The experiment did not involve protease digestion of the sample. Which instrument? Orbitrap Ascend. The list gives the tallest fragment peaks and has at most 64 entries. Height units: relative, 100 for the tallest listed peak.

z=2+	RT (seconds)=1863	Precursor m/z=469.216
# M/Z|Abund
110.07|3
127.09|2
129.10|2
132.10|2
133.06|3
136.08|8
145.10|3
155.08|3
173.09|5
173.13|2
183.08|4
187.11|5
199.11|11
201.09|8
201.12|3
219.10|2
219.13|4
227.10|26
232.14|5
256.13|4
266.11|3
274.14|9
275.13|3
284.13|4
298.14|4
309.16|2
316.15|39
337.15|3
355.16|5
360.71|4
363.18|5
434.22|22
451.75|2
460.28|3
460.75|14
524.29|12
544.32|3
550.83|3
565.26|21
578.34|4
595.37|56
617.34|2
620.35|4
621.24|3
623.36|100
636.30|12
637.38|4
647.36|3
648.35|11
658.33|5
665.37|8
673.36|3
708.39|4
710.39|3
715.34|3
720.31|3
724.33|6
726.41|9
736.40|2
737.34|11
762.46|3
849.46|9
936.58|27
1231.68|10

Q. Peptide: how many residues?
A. Number of residues: 9.

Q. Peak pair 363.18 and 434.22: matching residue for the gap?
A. The difference is 71.04, which corresponds to alanine (A), residue mass 71.04.

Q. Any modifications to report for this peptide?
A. Negative.

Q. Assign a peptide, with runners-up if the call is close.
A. EATAMAMGR
Conf.: 99%

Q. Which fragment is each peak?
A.
232.14: y2 +GR
363.18: y3 +M
434.22: y4 +A
565.26: y5 +M
636.30: y6 +A
737.34: y7 +T
201.09: b2 +EA
183.08: b2-H2O
284.13: b3-H2O
355.16: b4-H2O
173.09: a2
274.14: a3

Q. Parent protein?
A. Transcriptional repressor p66-alpha (GATAD2A, Q86YP4), residues 65 to 73.

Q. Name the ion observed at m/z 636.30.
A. Identity of m/z 636.30: y6 - the last 6 residues (AMAMGR), charge 1+.